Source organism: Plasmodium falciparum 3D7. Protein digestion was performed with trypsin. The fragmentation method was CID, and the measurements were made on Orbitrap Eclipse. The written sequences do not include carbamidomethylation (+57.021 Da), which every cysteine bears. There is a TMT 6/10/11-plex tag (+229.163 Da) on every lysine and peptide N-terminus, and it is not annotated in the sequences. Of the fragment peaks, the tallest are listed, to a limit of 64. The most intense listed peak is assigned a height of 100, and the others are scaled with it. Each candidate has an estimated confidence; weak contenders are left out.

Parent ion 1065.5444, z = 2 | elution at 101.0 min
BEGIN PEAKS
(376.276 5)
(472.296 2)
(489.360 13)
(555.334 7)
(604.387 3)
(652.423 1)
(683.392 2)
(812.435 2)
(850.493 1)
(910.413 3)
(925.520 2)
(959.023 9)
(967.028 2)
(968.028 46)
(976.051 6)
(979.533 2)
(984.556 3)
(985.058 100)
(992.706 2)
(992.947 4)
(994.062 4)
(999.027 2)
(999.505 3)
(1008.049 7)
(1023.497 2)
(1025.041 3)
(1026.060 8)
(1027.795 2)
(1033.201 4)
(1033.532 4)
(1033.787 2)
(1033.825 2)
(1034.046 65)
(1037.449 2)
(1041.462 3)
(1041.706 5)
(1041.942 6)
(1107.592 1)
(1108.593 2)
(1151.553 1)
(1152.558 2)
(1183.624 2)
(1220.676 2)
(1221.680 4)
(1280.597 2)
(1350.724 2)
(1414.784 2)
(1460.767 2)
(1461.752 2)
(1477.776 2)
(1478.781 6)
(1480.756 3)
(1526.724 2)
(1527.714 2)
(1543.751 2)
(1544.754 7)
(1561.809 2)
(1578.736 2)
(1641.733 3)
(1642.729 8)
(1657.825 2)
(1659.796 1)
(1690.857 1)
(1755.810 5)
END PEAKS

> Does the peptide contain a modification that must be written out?
Yes. Present: phosphorylation on T3 and oxidation on M9.

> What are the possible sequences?
1. IET[Phospho]QELQEM[Oxidation]VDIK [99%]

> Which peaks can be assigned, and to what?
376.276 y1, 489.360 y2, 604.387 y3, 850.493 y5, 979.533 y6, 1107.592 y7, 1220.676 y8, 1477.776 y10, 472.296 b2, 910.413 b5, 1023.497 b6, 1151.553 b7, 1280.597 b8, 1641.733 b11, 555.334 b3-H3PO4, 683.392 b4-H3PO4, 812.435 b5-H3PO4, 925.520 b6-H3PO4, 1543.751 b11-H3PO4

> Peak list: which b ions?
b2, b5, b6, b7, b8 and b11.

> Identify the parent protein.
Repetitive organellar protein (ROPE, O96133), residues 485 to 497.

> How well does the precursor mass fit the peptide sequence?
Referenced to the computed m/z of 1065.5439, the error is +0.5 ppm.

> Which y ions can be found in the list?
y1, y2, y3, y5, y6, y7, y8 and y10.